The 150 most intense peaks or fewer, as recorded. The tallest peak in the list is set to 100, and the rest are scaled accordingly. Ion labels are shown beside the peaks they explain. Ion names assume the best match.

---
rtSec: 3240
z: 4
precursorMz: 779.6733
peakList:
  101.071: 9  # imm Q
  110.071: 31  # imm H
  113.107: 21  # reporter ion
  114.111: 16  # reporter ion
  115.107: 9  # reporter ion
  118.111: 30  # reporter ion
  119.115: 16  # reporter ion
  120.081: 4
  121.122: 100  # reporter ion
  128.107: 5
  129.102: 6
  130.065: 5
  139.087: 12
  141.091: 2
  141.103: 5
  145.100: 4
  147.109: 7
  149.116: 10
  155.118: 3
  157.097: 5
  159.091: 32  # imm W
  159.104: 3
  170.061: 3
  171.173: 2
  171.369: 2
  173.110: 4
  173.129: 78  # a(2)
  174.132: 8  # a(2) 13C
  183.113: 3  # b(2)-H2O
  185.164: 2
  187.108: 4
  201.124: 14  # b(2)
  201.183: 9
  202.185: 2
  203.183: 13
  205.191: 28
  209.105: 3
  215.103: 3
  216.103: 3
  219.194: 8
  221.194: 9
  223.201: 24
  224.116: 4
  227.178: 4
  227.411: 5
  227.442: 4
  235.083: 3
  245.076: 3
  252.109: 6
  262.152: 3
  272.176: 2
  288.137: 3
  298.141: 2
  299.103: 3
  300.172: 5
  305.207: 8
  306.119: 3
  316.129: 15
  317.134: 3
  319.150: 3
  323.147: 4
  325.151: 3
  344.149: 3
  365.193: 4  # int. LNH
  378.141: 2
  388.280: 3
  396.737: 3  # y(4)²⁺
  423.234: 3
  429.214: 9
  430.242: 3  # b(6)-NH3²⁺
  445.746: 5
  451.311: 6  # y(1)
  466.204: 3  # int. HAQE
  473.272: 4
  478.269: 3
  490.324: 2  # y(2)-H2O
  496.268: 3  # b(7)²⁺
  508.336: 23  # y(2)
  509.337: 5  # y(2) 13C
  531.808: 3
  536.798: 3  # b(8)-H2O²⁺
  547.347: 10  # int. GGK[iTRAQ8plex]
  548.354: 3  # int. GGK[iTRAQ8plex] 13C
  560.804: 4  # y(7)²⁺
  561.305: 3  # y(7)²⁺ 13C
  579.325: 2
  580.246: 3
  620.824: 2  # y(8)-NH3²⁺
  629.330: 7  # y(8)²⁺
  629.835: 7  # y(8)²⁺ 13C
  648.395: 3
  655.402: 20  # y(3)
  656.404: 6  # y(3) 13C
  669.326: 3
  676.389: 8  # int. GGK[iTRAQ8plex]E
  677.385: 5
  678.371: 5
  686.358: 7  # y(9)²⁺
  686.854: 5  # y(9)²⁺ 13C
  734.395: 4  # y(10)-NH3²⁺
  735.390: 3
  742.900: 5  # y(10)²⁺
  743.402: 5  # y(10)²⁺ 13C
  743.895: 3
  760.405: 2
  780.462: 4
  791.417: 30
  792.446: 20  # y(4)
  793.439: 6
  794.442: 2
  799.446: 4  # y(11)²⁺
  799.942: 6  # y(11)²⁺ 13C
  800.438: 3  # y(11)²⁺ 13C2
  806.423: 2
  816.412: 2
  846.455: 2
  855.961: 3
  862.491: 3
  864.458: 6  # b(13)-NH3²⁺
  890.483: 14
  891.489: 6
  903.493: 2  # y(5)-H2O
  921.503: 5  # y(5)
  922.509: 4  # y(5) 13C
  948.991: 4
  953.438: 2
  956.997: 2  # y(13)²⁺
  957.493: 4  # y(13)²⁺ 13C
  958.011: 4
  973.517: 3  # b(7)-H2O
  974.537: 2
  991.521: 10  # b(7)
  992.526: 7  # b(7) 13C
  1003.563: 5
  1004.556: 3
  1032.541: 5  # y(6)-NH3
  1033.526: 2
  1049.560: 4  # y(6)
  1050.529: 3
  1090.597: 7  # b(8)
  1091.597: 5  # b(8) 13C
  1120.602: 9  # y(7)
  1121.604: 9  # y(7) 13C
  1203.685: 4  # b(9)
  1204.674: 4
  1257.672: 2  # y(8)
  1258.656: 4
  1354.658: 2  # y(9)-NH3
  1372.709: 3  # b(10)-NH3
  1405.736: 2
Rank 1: TVGGK[iTRAQ8plex]EDVIWELLNHAQEHFGK[iTRAQ8plex]
Confidence: 99%
Formula: C127[13C]14H219N37[15N]2O40; Monoisotopic mass: 3114.6712 Da; Mass error: -2.3 ppm; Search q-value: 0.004; Observed mass: 3114.664 Da; Stretches of unproven order: T1-V2, G3-D7, W10-E11

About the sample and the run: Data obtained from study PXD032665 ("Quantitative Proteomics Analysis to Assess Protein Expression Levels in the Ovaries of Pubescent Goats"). Organism: Capra hircus. Experimental condition: strain: Anhui white goat; material: ovary; itraq mix: prepubertal and pubertal ovaries. Proteins were subjected to digestion with trypsin. For these measurements the instrument was Q Exactive HF.